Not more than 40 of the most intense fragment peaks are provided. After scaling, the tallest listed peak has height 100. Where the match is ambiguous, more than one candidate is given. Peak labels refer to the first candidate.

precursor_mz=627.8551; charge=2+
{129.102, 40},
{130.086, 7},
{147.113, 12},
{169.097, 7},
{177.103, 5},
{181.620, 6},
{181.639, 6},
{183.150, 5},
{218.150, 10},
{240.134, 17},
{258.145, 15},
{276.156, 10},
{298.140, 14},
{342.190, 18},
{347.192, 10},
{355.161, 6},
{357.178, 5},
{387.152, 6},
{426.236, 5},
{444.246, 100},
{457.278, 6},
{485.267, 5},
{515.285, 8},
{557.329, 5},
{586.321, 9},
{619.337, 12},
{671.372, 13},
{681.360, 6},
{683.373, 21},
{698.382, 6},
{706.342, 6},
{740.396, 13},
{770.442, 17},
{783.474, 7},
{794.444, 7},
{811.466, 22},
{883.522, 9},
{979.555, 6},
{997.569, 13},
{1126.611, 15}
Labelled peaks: 147.113 y1+ +K, 276.156 y2+ +E, 347.192 y3+ +A, 444.246 y4+ +P, 557.329 y5+ +I, 671.372 y6+ +N, 770.442 y7+ +V, 883.522 y8+ +L, 997.569 y9+ +N, 1126.611 y10+ +E, 258.145 b2+ +KE, 485.267 b4+ +NL, 698.382 b6+ +VN, 811.466 b7+ +I, 979.555 b9+ +PA, 129.102 y1-H2O+, 130.086 y1-NH3+, 426.236 y4-H2O+, 240.134 b2-H2O+, 355.161 b3-NH3+, 681.360 b6-NH3+, 794.444 b7-NH3+, 457.278 a4+, 783.474 a7+, 619.337 precursor-NH3++, 169.097 internal PA, 298.140 internal PAE, 357.178 internal ENL
Match: KENLVNIPAEK
Estimated confidence: 0.99
Elemental formula: C55H95N15O18 | Backbone bonds with an ion: 10 of 10 | From protein: Adenylate kinase 3 (ADK2, Q9FK35) | Protein positions: 223-233 | Order not shown by the fragments: none
Probable second peptide in the scan: FKDYTPSSDTGPAAPEAK, charge 3, m/z 627.97; its peaks: 218.150 y2+, 515.285 y5+, 586.321 y6+, 683.373 y7+, 740.396 y8+

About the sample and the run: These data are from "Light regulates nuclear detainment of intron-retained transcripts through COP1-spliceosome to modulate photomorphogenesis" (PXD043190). The sample was taken from Arabidopsis thaliana. Experimental condition: genotype: DCS2 overexpression (YFP tag); treatment: immunoprecipitation bait DCS2 (YFP tag). Protease used: trypsin. The peptide ions were fragmented by HCD; the mass spectrometer was Orbitrap Fusion.